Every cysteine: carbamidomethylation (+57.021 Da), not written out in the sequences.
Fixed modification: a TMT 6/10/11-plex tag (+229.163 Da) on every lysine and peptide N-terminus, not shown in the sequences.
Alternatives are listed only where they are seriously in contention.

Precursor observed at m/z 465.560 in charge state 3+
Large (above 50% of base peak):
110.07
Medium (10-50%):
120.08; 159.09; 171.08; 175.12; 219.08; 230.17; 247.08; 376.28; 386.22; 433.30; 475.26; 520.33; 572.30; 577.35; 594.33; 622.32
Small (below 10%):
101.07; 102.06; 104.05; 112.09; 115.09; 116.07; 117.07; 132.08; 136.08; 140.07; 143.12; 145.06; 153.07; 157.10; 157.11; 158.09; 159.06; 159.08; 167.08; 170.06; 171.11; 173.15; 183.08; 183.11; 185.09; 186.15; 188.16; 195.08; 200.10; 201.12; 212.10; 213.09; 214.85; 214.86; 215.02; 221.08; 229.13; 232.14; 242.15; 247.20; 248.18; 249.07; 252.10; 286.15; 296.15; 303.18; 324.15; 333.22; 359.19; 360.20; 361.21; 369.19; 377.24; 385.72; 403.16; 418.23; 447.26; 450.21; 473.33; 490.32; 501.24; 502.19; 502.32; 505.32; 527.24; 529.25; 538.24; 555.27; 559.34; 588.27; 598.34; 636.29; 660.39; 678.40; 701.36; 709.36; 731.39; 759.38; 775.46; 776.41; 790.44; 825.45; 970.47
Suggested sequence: MGGFHWM[Oxidation]QR
Est. probability: 0.99
Elemental formula: C59[13C]4H92N17[15N]O14S2; Backbone bonds with an ion: 8 of 8; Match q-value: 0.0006; Precursor neutral mass: 1393.658 Da
Fragment assignments: 101.07 (Imm-Q); 104.05 (Imm-M); 110.07 (Imm-H); 112.09 (Imm-R-NH3); 120.08 (Imm-F); 157.11 (y1-H2O); 158.09 (y1-NH3); 159.09 (Imm-W); 175.12 (y1); 230.17 (intact tag); 286.15 (y2-NH3); 303.18 (y2); 333.22 (a1); 361.21 (b1); 386.22 (y3-CH4SO); 418.23 (b2); 447.26 (a3); 450.21 (y3); 475.26 (b3); 572.30 (y4-CH4SO); 594.33 (a4); 622.32 (b4); 636.29 (y4); 709.36 (y5-CH4SO); 731.39 (a5); 759.38 (b5); 970.47 (y8-CH4SO)

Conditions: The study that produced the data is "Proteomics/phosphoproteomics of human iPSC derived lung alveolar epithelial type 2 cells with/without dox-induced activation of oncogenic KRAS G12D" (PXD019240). Biological source: Homo sapiens. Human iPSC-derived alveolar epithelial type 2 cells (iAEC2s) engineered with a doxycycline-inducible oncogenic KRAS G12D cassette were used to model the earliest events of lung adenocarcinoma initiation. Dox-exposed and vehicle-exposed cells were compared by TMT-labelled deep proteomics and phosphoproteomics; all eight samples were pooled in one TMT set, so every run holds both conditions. Conditions of this sample: strain: iPSC line with NKX2-1 GFP and SFTPC tdTomato reporters; material: iPSC-derived alveolar epithelial type 2 cells; genotype: doxycycline-inducible KRAS G12D in AAVS1; extract: whole proteome; tmt mix: doxycycline vs vehicle. Protease: trypsin. Measured on Q Exactive HF-X. Note that fragments of known charge are reported as if singly charged.